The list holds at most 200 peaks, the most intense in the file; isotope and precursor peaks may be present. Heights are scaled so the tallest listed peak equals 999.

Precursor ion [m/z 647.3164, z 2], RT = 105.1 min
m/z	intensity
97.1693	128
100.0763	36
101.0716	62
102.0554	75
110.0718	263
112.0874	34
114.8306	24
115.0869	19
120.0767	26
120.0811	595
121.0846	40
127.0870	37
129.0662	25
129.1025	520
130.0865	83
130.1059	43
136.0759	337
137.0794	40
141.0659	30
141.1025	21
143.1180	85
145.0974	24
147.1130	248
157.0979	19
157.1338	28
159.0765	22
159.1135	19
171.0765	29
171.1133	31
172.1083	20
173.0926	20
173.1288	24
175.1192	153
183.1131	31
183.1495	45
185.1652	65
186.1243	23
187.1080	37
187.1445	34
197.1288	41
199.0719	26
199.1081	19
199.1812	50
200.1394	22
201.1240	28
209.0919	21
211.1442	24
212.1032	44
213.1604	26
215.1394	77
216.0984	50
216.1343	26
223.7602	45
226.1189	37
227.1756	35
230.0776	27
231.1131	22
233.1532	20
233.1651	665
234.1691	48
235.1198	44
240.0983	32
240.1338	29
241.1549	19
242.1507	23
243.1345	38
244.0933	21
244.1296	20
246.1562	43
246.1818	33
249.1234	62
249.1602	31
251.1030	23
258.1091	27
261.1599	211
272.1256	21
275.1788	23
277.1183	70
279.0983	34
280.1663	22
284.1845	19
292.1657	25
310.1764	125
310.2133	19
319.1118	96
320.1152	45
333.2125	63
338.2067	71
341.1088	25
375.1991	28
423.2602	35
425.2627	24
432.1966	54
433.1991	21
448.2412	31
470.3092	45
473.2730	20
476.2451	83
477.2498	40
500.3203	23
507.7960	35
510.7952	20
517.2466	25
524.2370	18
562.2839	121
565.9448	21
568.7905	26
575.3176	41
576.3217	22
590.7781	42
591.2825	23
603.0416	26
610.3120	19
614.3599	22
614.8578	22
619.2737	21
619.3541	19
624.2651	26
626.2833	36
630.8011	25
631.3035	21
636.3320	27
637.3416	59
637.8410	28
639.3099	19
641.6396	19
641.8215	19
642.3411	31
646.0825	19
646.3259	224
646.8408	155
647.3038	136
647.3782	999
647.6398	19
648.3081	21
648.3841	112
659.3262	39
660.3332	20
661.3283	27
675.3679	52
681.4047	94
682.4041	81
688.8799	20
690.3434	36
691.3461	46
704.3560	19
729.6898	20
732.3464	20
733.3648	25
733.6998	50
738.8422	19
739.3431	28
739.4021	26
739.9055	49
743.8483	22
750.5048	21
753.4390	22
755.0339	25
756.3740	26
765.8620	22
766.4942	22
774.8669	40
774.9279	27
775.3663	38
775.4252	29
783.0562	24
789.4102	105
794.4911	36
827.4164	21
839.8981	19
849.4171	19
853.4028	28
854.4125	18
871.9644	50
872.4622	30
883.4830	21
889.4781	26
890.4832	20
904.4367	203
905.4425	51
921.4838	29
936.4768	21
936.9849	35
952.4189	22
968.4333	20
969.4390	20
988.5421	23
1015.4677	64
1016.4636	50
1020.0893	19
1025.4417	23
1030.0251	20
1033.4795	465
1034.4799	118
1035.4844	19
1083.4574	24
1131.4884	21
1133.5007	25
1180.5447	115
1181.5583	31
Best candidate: LFEDNLNDSVK
Match confidence: fairly high, 90%
Modified residues: none | Molecular formula: C56H88N14O21 | Calculated monoisotopic mass: 1292.6248 Da | Explained intensity: 35% | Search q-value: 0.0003 | Protein's organism: Drosophila melanogaster | Residues whose order the peaks leave open: none
Peak identities:
* 233.1651 = a2
* 120.0811 = F immonium
* 129.1025 = y1-H2O
* 1033.4795 = y9
* 147.1130 = y1
* 261.1599 = b2
* 904.4367 = y8
* 562.2839 = y5
* 1034.4799 = y9 M+1
* 1180.5447 = y10
* 789.4102 = y7
* 130.0865 = y1-NH3
* 102.0554 = E immonium
* 1015.4677 = y9-H2O
* 333.2125 = y3
* 675.3679 = y6
* 905.4425 = y8 M+1
* 1016.4636 = y9-H2O M+1
* 234.1691 = a2 M+1
* 130.1059 = y1-H2O M+1
* 590.7781 = y10++
* 121.0846 = F immonium M+1
* 246.1818 = y2
* 448.2412 = y4
* 1181.5583 = y10 M+1
* 517.2466 = y9++
* 591.2825 = y10++ M+1
* 619.2737 = b5
* 1035.4844 = y9 M+2

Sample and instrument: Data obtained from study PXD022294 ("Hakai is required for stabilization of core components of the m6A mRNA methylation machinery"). organism=Drosophila melanogaster. Sample conditions: strain: S2R+; material: cells; genotype: control knockdown (lacZ dsRNA). Protein digestion was performed with trypsin. Fragmentation by HCD; spectra measured on Q Exactive Plus.